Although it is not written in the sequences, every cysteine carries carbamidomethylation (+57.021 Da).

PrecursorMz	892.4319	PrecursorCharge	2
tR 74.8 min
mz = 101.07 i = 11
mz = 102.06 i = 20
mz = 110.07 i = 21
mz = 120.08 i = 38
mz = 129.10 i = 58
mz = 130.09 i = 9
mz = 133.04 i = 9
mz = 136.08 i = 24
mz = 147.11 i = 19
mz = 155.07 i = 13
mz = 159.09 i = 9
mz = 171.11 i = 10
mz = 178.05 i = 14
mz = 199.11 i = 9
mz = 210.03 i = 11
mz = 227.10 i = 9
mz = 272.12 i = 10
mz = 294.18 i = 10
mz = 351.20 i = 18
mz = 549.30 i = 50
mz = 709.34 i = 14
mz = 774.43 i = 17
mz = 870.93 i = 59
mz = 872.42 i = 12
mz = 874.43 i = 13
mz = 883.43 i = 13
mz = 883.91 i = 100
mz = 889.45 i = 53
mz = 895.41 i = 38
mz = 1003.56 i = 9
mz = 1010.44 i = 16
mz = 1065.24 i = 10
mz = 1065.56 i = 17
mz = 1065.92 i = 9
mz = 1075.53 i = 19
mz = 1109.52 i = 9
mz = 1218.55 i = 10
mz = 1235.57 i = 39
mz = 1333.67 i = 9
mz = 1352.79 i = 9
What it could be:
#1 (+43.01)-RSIQFVDWCPTGFK, tentative, 55%
Fragment assignments: 101.07 -> immonium Q | 120.08 -> immonium F | 129.10 -> y(1)-H2O | 130.09 -> y(1)-NH3 | 133.04 -> immonium C(cam) | 147.11 -> y(1) | 159.09 -> immonium W | 171.11 -> int PT-CO | 199.11 -> int PT | 294.18 -> y(2) | 351.20 -> y(3) | 549.30 -> y(5) | 709.34 -> y(6) | 774.43 -> b(6) | 872.42 -> b(7)-NH3 | 883.43 -> precursor-H2O^2 | 883.91 -> precursor-NH3^2 | 889.45 -> b(7) | 895.41 -> y(7) | 1010.44 -> y(8) | 1075.53 -> b(8) | 1109.52 -> y(9) | 1218.55 -> b(9)-NH3 | 1235.57 -> b(9)

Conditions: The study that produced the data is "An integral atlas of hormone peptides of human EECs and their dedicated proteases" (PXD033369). The material is from Homo sapiens. Experimental condition: genotype: CPE knockout. The proteins had been digested by trypsin. The peptides were measured on Orbitrap Exploris 480.